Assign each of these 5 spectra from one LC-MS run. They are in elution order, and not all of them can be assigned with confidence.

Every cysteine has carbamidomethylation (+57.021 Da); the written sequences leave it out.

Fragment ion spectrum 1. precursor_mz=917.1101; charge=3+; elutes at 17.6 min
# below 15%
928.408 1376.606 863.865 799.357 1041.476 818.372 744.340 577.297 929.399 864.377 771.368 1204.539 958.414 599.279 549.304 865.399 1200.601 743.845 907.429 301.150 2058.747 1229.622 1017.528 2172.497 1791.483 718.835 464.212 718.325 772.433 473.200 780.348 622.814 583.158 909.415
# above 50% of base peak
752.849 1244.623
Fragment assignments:
599.279 → y5
799.357 → y7
928.408 → y8
1041.476 → y9
1204.539 → y10
1376.606 → y12
752.849 → y13^2
865.399 → y22^3
743.845 → y13-H2O^2
744.340 → y13-NH3^2
301.150 → int KGD
464.212 → int KGDY
Peptide candidates:
* (ac)-LKEEGNEQFKKGDYIEAESSYSR [fairly confident, 90%]
Backbone bonds with an ion: 8 of 22; Measured neutral mass: 2748.308 Da; Residues the ladder does not order: K2-K10, G12-D13, A17-E18, S19-R23

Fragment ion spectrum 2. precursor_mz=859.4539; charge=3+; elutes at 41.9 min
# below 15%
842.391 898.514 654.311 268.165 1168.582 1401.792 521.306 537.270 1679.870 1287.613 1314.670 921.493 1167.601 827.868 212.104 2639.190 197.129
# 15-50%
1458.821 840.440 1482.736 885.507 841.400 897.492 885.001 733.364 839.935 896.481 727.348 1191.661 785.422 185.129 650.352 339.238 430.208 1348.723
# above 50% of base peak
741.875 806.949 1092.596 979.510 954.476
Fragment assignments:
727.348 → y8
841.400 → y9
954.476 → y10
1167.601 → y12
1314.670 → y13
1482.736 → y15
741.875 → y15^2
839.935 → y17^2
896.481 → y18^2
185.129 → b2
1191.661 → b12
733.364 → y15-NH3^2
654.311 → b7-H2O
268.165 → int VPA
430.208 → int PAFN
840.440 → y17^2 iso1
Peptide candidates:
* LAGN(deam)SEVILPVPAFNVINGGSHAGNK [fairly confident, 85%]
Backbone bonds with an ion: 10 of 25; Measured neutral mass: 2575.340 Da; Residues the ladder does not order: L1-A2, G3-I8, P10-V11, N15-V16, G19-K26

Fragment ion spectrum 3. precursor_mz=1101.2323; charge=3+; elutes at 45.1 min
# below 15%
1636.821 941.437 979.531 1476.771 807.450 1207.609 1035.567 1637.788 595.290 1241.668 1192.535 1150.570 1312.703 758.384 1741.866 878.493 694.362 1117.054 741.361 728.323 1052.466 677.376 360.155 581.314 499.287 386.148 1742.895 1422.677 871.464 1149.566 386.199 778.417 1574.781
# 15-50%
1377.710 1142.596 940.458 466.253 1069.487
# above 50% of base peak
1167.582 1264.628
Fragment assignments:
677.376 → y6
778.417 → y7
1035.567 → y10
1150.570 → y11
1207.609 → y12
1264.628 → y13
1377.710 → y14
1476.771 → y15
1636.821 → y16
1167.582 → b10
595.290 → y12-H2O^2
Peptide candidates:
* (carb)-RAAAYNLVQHGITNLCVIGGDGSLTGANIFR [fairly confident, 90%]
Backbone bonds with an ion: 10 of 30; Measured neutral mass: 3300.675 Da; Residues the ladder does not order: R1-H10, G11-L15, G22-L24, G26-R31

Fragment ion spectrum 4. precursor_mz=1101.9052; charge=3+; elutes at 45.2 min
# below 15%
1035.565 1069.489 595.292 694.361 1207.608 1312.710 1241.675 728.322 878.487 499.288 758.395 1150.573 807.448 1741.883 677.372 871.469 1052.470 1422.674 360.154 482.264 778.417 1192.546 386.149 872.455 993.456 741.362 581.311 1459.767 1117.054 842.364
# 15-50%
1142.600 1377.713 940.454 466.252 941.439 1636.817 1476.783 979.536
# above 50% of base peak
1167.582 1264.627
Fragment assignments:
677.372 → y6
778.417 → y7
1035.565 → y10
1150.573 → y11
1207.608 → y12
1264.627 → y13
1377.713 → y14
1476.783 → y15
1636.817 → y16
595.292 → y12-H2O^2
1459.767 → y15-NH3
Peptide candidates:
* LKAACN(deam)LLQRGITNLCVIGGDGSLTGANLFR [doubtful, 30%]
* LKAACNLLQ(deam)RGITNLCVIGGDGSLTGANLFR [doubtful, 25%]
* LKAACNLLQRGITN(deam)LCVIGGDGSLTGANLFR [doubtful, 20%]
* LKAACNLLQRGITNLCVIGGDGSLTGANLFR picked at isotope +1 [doubtful, 10%]
Measured neutral mass: 3302.694 Da

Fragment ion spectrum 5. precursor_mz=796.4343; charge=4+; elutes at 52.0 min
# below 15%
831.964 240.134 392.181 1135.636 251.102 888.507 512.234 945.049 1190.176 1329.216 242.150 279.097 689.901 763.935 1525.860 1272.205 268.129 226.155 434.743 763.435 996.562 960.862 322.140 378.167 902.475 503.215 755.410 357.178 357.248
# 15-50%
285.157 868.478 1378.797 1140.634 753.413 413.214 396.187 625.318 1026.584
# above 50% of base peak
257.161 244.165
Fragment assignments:
244.165 → y2
357.248 → y3
1378.797 → y13
689.901 → y13^2
1525.860 → y14
763.435 → y14^2
831.964 → y15^2
888.507 → y16^2
945.049 → y17^2
1026.584 → y18^2
1140.634 → y20^2
1190.176 → y21^2
1329.216 → y23^2
357.178 → int QLD
378.167 → int DYV
763.935 → y14^2 iso1
Peptide candidates:
* (carb)-KLQLDYVDLYLLHFPMALKPGETPLPK [fairly confident, 90%]
Backbone bonds with an ion: 11 of 26; Measured neutral mass: 3181.708 Da; Residues the ladder does not order: K1-L4, D5-Y6, D8-L9, P15-P24, P26-K27

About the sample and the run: Source species: Homo sapiens. The sample: run type: fraction series; strain: MHCC97H; material: cells; health: hepatocellular carcinoma; method: Q Exactive, data-dependent LC-MS/MS; fraction: fraction 16. The method of fragmentation was HCD.